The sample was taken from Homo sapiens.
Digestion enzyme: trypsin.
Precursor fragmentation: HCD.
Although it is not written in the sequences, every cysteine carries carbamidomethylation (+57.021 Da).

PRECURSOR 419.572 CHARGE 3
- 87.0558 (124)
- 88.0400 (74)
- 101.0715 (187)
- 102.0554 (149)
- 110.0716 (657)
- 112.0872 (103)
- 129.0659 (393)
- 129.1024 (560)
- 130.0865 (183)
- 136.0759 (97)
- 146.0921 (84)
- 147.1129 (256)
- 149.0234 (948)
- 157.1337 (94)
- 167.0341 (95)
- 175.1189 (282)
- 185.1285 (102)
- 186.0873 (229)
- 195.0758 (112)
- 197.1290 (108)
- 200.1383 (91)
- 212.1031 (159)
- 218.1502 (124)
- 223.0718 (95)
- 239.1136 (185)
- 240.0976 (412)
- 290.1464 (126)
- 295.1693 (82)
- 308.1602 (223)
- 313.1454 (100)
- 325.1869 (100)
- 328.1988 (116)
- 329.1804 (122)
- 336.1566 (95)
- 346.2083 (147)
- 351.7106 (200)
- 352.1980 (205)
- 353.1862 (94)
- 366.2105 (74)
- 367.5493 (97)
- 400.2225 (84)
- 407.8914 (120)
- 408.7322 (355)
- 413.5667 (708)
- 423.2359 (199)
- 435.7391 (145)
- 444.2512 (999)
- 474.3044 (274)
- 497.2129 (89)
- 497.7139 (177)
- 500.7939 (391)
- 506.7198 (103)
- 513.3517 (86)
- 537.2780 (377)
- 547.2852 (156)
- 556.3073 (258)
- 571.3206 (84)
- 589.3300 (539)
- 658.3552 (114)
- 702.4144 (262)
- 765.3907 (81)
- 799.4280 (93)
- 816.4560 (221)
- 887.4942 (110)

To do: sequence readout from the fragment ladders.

Neutral mass 1255.694 Da (precursor m/z 419.572, 3+).

y ions read from the C-terminal end; the starting point is water plus a proton (19.018):
y1 147.1129: +128.0951 = K
y2 218.1502: +71.0373 = A
y3 346.2083: +128.0581 = Q
y4 474.3044: +128.0961 = K
y5 589.3300: +115.0256 = D
y6 702.4144: +113.0844 = L/I
y7 816.4560: +114.0416 = N
y8 887.4942: +71.0382 = A
From: last y ion; to: whole peptide (MH+); difference: 369.21 = a gap that this step does not resolve

The steps fix <gap 369.21>ANLDKQAK, where a mass stands for residues that they leave open. Leu and Ile weigh the same, so both are written L.

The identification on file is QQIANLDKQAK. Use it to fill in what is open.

Gap 369.21 -> QQI (369.201)
Total: 1255.688 Da calculated, 1255.694 Da from the precursor.

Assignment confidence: confident, 99%
Assigned peaks: 147.1129 y1 | 218.1502 y2 | 346.2083 y3 | 474.3044 y4 | 589.3300 y5 | 295.1693 y5++ | 702.4144 y6 | 351.7106 y6++ | 816.4560 y7 | 408.7322 y7++ | 887.4942 y8 | 444.2512 y8++ | 500.7939 y9++ | 129.1024 y1-H2O | 130.0865 y1-NH3 | 200.1383 y2-H2O | 328.1988 y3-H2O | 329.1804 y3-NH3 | 571.3206 y5-H2O | 799.4280 y7-NH3 | 400.2225 y7-NH3++ | 435.7391 y8-NH3++ | 556.3073 y10-NH3++ | 239.1136 b2-H2O | 240.0976 b2-NH3 | 352.1980 b3-H2O | 353.1862 b3-NH3 | 423.2359 b4-H2O | 537.2780 b5-H2O | 765.3907 b7-H2O | 547.2852 b10-NH3++ | 101.0715 a1 | 413.5667 parent-H2O+++ | 157.1337 internal-IA-CO | 185.1285 internal-IA | 186.0873 internal-AN | 87.0558 immonium N | 88.0400 immonium D